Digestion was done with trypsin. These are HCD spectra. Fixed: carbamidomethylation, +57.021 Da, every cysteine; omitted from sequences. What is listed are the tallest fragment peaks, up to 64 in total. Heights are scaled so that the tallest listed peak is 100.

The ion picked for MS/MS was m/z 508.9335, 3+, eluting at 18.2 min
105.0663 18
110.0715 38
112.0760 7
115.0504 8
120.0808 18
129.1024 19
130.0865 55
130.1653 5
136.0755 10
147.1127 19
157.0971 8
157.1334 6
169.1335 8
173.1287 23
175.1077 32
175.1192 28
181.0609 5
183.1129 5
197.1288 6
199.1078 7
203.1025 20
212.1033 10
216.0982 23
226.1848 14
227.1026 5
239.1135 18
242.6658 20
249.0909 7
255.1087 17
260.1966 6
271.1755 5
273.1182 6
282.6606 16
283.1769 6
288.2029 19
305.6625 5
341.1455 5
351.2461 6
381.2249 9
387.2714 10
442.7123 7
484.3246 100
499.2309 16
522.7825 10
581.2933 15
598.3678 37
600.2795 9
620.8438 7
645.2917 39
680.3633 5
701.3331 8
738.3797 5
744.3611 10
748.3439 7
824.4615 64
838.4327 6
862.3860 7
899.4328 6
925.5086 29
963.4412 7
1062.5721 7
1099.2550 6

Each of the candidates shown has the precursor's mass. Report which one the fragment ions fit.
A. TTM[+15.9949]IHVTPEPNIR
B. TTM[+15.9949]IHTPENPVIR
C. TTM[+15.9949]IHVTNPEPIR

B fits best. b and y ions matched: 6 for A, 12 for B and 6 for C.

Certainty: 0.99
Fragment annotation: 110.0715 [Imm-H]; 169.1335 [internal PV-CO]; 175.1077 [a2]; 175.1192 [y1]; 197.1288 [internal PV]; 199.1078 [internal TP]; 203.1025 [b2]; 212.1033 [internal NP]; 227.1026 [internal PE]; 239.1135 [internal HT]; 242.6658 [y4++]; 249.0909 [internal TM[+15.9949]]; 271.1755 [y2-NH3]; 288.2029 [y2]; 341.1455 [internal PEN]; 387.2714 [y3]; 484.3246 [y4]; 499.2309 [internal TM[+15.9949]IH]; 522.7825 [y9-H2O++]; 598.3678 [y5]; 600.2795 [b5]; 701.3331 [b6]; 824.4615 [y7]; 925.5086 [y8]; 1062.5721 [y9]